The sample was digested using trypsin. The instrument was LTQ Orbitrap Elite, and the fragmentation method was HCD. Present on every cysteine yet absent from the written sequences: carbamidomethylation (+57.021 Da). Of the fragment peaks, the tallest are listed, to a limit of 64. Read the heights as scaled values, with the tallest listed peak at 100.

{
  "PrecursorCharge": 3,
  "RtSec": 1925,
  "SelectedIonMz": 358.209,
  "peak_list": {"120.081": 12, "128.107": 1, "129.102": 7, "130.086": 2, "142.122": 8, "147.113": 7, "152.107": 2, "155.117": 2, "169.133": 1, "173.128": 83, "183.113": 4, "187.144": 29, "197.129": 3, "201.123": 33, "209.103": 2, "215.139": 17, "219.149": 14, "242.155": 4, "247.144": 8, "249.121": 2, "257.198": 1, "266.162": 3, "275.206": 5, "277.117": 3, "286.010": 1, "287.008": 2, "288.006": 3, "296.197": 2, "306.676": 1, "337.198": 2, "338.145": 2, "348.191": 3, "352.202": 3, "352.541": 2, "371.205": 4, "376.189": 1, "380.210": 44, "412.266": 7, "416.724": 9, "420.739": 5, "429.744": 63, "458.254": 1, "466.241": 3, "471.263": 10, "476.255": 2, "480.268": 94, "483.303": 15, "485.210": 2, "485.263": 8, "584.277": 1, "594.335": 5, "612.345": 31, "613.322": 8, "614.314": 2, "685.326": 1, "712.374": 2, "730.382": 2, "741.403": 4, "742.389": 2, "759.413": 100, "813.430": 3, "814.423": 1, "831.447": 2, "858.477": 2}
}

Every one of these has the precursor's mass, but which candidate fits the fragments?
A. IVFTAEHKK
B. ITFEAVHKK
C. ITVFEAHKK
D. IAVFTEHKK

C, namely ITVFEAHKK.

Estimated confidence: confident
Annotated peaks: 147.113 = y1, 275.206 = y2, 412.266 = y3, 483.303 = y4, 242.155 = y4 2+, 612.345 = y5, 306.676 = y5 2+, 759.413 = y6, 380.210 = y6 2+, 858.477 = y7, 429.744 = y7 2+, 480.268 = y8 2+, 215.139 = b2, 129.102 = y1-H2O, 130.086 = y1-NH3, 257.198 = y2-H2O, 594.335 = y5-H2O, 741.403 = y6-H2O, 742.389 = y6-NH3, 371.205 = y6-H2O 2+, 420.739 = y7-H2O 2+, 471.263 = y8-H2O 2+, 197.129 = b2-H2O, 296.197 = b3-H2O, 187.144 = a2, 352.202 = precursor-H2O 3+, 173.128 = internal TV-CO, 183.113 = internal TV-H2O, 201.123 = internal TV, 209.103 = internal AH, 219.149 = internal VF-CO, 247.144 = internal VF, 249.121 = internal FE-CO, 266.162 = internal HK, 277.117 = internal FE, 337.198 = internal AHK, 338.145 = internal EAH, 348.191 = internal TVF, 466.241 = internal EAHK, 485.210 = internal FEAH, 120.081 = imm. F